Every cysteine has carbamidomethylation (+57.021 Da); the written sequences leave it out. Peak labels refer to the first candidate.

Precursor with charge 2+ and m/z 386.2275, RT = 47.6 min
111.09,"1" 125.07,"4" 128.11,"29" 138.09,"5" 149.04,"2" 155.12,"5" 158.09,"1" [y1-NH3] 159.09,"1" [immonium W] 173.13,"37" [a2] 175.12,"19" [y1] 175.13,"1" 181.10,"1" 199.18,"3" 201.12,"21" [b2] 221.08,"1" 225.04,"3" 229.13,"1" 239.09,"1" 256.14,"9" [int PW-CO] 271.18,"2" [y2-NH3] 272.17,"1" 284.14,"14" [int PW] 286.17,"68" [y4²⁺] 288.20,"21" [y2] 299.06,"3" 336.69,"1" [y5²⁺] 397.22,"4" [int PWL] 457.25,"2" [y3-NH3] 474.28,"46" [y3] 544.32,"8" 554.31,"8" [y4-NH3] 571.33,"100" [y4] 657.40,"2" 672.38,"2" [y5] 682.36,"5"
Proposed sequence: VTPWLR [very strong]
Formula: C37H58N10O8; Error: -4.5 ppm; Explained intensity: 82%; Source protein: Isopentenyl-diphosphate delta-isomerase 2 (IDI2, Q9BXS1); Species: Homo sapiens; Observed mass: 770.440 Da; Order not shown by the fragments: none

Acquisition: The sample comes from Homo sapiens. Digestion: trypsin. Precursors were fragmented using HCD.